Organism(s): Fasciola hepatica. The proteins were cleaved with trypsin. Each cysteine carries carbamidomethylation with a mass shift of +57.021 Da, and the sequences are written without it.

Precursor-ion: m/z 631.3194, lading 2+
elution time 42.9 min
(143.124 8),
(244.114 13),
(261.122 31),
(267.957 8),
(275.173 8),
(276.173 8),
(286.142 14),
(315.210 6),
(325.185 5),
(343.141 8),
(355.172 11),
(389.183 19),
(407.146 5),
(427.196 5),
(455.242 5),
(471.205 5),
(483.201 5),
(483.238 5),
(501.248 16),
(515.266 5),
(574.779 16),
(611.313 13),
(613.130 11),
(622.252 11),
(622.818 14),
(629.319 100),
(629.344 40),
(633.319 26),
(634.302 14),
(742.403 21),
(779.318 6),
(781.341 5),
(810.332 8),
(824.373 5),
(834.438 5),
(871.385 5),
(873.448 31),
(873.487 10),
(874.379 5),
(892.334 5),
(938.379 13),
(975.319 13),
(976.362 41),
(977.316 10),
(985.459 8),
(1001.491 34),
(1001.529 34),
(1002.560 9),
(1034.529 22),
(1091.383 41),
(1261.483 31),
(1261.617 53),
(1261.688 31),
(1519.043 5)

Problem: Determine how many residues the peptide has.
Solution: 10 residues long.

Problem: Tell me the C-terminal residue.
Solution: Lysine, i.e. K.

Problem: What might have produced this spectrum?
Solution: LM[Oxidation]QMIPQEQK - high

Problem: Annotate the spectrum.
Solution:
261.12 → b2+
275.17 → y2+
325.19 → b3-CH4SO+
389.18 → b3+
501.25 → y8++
574.78 → y9++
611.31 → y5-H2O+
629.32 → y5+
633.32 → b5+
742.40 → y6+
873.45 → y7+
1001.49 → y8+
1261.62 → precursor+

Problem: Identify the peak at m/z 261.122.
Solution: The peak at m/z 261.122 comes from b2+, that is, the first 2 residues (LM), charge 1+.